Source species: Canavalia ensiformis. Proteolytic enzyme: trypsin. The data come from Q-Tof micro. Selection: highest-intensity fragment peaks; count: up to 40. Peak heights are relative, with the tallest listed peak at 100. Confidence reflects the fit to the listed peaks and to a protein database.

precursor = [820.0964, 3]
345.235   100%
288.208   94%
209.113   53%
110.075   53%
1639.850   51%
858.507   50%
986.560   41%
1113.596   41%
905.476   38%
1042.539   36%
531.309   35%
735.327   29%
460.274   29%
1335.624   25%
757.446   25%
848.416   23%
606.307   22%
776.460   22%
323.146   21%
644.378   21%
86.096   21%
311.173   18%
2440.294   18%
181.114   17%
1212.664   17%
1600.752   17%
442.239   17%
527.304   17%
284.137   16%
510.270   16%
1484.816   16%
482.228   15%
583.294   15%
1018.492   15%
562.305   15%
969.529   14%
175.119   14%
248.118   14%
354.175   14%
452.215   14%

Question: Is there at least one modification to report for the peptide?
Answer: Yes. Mods: deamidation on N20.

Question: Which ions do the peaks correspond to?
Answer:
  175.119 y1 +R
  288.208 y2 +L
  345.235 y3 +G
  531.309 y5 +AN[Deamidated]
  644.378 y6 +I
  757.446 y7 +L
  858.507 y8 +T
  986.560 y9 +Q
  562.305 y10^2+ +H
  323.146 b4
  735.327 b7 +PWE
  848.416 b8 +L
  1018.492 b10 +GL
  1335.624 b13 +TES
  1600.752 b15 +HQ
  442.239 y4-18
  969.529 y9-17
  248.118 b3-18
  110.075 a1
  181.114 a2
  284.137 internal PW
  583.294 internal PWELG
  86.096 immonium L/I

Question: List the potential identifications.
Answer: HAGGPWELGLTESHQTLIAN[Deamidated]GLR, fairly confident

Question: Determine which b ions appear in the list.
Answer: b4, b7, b8, b10, b13 and b15.

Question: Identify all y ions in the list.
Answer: y1, y2, y3, y5, y6, y7, y8, y9 and y10.

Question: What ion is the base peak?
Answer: The peak at m/z 345.235 comes from y3, that is, the last 3 residues (GLR), charge 1+.

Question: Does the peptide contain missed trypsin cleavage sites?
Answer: There are none.